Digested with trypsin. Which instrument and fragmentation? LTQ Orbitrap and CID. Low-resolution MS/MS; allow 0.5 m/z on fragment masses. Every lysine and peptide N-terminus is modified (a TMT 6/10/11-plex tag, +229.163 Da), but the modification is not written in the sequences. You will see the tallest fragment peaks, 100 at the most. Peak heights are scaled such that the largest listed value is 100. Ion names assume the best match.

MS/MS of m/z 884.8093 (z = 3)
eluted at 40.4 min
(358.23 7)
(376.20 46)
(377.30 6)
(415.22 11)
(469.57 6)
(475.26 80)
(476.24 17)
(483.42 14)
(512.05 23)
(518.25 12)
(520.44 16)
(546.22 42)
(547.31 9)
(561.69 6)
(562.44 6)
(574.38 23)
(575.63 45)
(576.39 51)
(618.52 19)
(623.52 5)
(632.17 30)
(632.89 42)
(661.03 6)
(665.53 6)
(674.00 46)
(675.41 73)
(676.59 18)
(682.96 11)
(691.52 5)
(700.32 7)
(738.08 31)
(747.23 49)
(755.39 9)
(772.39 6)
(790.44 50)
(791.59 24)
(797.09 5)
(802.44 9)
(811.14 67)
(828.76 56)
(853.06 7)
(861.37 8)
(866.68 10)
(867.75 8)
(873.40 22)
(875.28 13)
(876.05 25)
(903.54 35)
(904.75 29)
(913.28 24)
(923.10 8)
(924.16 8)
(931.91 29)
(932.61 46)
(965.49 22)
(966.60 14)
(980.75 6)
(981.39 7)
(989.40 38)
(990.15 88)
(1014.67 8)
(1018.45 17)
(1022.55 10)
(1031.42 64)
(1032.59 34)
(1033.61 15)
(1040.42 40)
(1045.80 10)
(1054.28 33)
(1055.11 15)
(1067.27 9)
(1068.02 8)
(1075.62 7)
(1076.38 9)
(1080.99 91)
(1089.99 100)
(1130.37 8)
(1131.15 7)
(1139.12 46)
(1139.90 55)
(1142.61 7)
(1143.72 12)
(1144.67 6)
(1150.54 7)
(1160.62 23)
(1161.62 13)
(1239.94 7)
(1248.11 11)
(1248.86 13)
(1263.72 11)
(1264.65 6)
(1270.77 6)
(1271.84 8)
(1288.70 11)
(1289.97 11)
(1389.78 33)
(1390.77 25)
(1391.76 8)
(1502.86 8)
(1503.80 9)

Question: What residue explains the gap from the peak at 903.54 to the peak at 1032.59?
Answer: That is a gap of 129.05, so it matches glutamate (E) (residue mass 129.04).

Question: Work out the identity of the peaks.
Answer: 376.20: y1 +K, 475.26: y2 +V, 574.38: y3 +V, 675.41: y4 +T, 790.44: y5 +D, 903.54: y6 +L, 1032.59: y7 +E, 1160.62: y8 +Q, 1288.70: y9 +Q, 1389.78: y10 +T, 1502.86: y11 +I, 913.28: y14(2+) +HGQ, 1054.28: y17(2+) +PGQ, 415.22: b3 +GAG, 546.22: b4 +M, 700.32: b6 +PG, 965.49: b8 +QH, 483.42: b8(2+), 1022.55: b9 +G, 1150.54: b10 +Q, 575.63: b10(2+), 1263.72: b11 +I, 632.17: b11(2+), 682.96: b12(2+) +T, 811.14: b14(2+) +QQ, 875.28: b15(2+) +E, 931.91: b16(2+) +L, 989.40: b17(2+) +D, 1040.42: b18(2+) +T, 1089.99: b19(2+) +V, 1139.12: b20(2+) +V, 772.39: y5-H2O, 1014.67: y7-H2O, 1142.61: y8-H2O, 1270.77: y9-H2O, 623.52: b11-H2O(2+), 674.00: b12-H2O(2+), 923.10: b16-H2O(2+), 518.25: a4, 377.30: y1+i, 476.24: y2+i, 547.31: b4+i, 676.59: y4+i, 791.59: y5+i, 966.60: b8+i, 1033.61: y7+i, 1161.62: y8+i, 1264.65: b11+i, 1390.77: y10+i, 1503.80: y11+i

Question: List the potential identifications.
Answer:
  GAGMPGQHGQITQQELDTVVK: very high, 99%